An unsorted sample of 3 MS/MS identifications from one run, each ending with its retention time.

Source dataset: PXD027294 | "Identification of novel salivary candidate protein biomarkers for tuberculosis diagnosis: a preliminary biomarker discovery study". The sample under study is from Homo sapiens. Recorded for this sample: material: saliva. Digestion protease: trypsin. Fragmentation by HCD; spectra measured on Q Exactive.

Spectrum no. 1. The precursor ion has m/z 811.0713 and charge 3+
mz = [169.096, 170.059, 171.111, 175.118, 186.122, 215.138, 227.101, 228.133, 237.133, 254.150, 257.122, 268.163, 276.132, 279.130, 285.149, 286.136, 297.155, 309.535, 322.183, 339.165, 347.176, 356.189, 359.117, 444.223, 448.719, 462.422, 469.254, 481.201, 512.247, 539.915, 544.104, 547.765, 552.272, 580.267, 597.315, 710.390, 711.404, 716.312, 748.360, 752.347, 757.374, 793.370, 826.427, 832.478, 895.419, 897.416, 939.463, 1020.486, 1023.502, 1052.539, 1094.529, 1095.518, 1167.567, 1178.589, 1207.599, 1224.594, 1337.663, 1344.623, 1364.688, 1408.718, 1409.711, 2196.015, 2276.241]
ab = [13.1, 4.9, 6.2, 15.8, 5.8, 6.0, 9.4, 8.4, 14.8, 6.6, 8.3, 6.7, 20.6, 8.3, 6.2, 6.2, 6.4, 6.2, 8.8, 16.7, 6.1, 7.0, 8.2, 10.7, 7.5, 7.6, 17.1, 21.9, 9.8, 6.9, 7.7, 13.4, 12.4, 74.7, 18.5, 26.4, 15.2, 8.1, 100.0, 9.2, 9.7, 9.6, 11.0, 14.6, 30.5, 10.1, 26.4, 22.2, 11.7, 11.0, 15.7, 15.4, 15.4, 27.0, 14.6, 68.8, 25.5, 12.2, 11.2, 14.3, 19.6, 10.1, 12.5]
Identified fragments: 175.118 y1 +R; 322.183 y2 +F; 469.254 y3 +F; 597.315 y4 +Q; 710.390 y5 +L; 939.463 y7 +ND; 1052.539 y8 +L; 1167.567 y9 +S[Formyl]; 1224.594 y10 +G; 1337.663 y11 +L; 1408.718 y12 +A; 237.133 b2 +HV; 481.201 b4 +ED; 580.267 b5 +V; 339.165 b6++ +P; 748.360 b7 +A; 895.419 b8 +F; 1023.502 b9 +Q; 512.247 b9++; 1094.529 b10 +A; 547.765 b10++; 1207.599 b11 +L; 552.272 a5; 169.096 internal PA; 171.111 internal LG; 228.133 internal LN; 268.163 internal VPA; 276.132 internal FQ; 286.136 internal LGS[Formyl]; 444.223 internal PAFQ; 1409.711 y12 isotope
Call: HVEDVPAFQALGS[Formyl]LNDLQFFR (90%)
RT (min): 82.1

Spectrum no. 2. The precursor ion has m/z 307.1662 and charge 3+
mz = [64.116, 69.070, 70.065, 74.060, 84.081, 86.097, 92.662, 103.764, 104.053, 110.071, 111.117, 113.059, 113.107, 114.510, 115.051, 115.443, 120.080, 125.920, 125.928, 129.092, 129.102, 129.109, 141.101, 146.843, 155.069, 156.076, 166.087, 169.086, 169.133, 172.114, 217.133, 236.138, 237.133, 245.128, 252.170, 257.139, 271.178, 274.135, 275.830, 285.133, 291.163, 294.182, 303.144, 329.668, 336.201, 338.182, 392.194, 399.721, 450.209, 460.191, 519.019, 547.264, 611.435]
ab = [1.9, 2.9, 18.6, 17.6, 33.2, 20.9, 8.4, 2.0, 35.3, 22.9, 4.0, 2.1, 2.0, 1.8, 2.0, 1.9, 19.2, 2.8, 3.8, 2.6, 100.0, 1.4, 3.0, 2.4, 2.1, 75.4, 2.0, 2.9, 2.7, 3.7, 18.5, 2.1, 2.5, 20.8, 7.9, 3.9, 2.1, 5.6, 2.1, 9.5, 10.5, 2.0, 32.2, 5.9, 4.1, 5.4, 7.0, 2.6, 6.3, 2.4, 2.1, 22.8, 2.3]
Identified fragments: 156.076 y1 +H; 303.144 y2 +F; 450.209 y3 +F; 547.264 y4 +P; 274.135 y4++; 338.182 y5++ +K; 245.128 b2 +MI; 285.133 y2-H2O; 329.668 y5-NH3++; 217.133 a2; 392.194 internal PFF; 70.065 immonium P; 84.081 immonium K-NH3; 86.097 immonium L/I; 104.053 immonium M; 110.071 immonium H; 120.080 immonium F
Call: MIKPFFH (99%)
RT (min): 38.9

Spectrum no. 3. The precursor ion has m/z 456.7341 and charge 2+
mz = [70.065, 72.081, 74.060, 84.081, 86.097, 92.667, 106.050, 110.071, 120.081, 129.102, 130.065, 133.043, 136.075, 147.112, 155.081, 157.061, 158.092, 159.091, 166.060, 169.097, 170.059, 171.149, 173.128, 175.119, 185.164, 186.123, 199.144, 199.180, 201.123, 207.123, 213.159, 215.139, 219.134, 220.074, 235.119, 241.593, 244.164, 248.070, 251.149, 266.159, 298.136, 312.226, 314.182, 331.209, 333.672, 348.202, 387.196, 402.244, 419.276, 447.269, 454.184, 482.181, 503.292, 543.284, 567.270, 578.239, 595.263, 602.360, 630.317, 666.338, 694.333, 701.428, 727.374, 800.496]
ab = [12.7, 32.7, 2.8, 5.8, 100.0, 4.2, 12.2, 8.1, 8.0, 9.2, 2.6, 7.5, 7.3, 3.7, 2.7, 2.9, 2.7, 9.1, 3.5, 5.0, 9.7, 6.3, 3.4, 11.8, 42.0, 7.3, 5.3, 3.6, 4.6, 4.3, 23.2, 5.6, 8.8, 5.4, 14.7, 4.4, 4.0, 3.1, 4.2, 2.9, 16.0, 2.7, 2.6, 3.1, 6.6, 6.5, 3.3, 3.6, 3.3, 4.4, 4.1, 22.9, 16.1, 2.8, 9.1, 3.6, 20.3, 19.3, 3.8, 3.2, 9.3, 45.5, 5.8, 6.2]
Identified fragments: 106.050 y1 +S; 219.134 y2 +L; 248.070 b2 +C[Carbamidomethyl]S; 482.181 b4 +PH; 241.593 b4++; 595.263 b5 +L; 298.136 b5++; 694.333 b6 +V; 201.123 y2-H2O; 133.043 a1; 220.074 a2; 454.184 a4; 567.270 a5; 666.338 a6; 185.164 internal LV-CO; 207.123 internal PH-CO; 213.159 internal LV; 235.119 internal PH; 251.149 internal HL; 348.202 internal PHL; 447.269 internal PHLV; 70.065 immonium P; 72.081 immonium V; 86.097 immonium L/I; 110.071 immonium H
Call: C[Carbamidomethyl]SPHLVLS (95%)
RT (min): 31.2